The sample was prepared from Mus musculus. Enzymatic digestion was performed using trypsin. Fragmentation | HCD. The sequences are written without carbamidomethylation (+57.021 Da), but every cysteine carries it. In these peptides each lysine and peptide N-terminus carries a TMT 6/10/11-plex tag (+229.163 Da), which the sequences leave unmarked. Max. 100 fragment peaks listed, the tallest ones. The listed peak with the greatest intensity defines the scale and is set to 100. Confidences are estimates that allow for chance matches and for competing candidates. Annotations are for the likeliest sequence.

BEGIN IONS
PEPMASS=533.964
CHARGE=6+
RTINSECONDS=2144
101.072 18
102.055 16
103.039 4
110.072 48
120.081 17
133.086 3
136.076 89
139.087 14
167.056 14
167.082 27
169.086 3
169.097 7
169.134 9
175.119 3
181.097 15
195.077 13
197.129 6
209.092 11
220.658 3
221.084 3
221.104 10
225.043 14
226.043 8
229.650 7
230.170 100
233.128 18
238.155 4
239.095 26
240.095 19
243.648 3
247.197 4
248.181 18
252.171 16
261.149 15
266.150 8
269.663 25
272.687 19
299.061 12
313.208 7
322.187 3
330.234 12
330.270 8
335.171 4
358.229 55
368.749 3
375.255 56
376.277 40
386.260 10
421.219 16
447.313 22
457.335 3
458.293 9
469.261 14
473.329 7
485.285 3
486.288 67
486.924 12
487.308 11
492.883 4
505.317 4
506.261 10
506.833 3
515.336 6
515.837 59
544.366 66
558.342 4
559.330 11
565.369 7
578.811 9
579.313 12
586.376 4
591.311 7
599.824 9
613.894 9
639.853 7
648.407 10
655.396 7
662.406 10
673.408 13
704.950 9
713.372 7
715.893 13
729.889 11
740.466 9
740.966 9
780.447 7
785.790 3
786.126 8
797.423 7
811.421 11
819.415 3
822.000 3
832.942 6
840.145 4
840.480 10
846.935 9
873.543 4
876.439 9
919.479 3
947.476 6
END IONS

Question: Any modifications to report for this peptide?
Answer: Yes, it has phosphorylation on S14.

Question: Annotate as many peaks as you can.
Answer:
| m/z | ion |
|---|---|
| 376.277 | y1 +K |
| 447.313 | y2 +A |
| 544.366 | y3 +P |
| 272.687 | y3++ |
| 673.408 | y4 +E |
| 515.837 | y5++ +K |
| 565.369 | y6++ +V |
| 613.894 | y7++ +P |
| 358.229 | b1 +Q |
| 486.288 | b2 +Q |
| 729.889 | b10++ |
| 811.421 | b11++ +Y |
| 846.935 | b12++ +A |
| 655.396 | y4-H2O |
| 506.833 | y5-H2O++ |
| 648.407 | y8-H3PO4++ |
| 704.950 | y9-H3PO4++ |
| 740.466 | y10-H3PO4++ |
| 780.447 | y10-H2O++ |
| 822.000 | y11-H3PO4++ |
| 469.261 | b2-NH3 |
| 330.234 | a1 |
| 458.293 | a2 |
| 586.376 | internal-VKE |
| 101.072 | Imm-Q |
| 102.055 | Imm-E |
| 136.076 | Imm-Y |
| 230.170 | intact tag |
| 740.966 | y10-H3PO4++ isotope |

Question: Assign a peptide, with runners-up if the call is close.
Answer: QQPYQMRPSLYALS(+79.97)PVKEPAK (99%)

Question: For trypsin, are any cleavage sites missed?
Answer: Yes, 1: after K17.

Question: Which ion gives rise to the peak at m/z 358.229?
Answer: Ion b1 is the peak at m/z 358.229: the first residue (Q), charge 1+.

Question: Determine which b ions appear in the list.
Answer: b1, b2, b10, b11 and b12.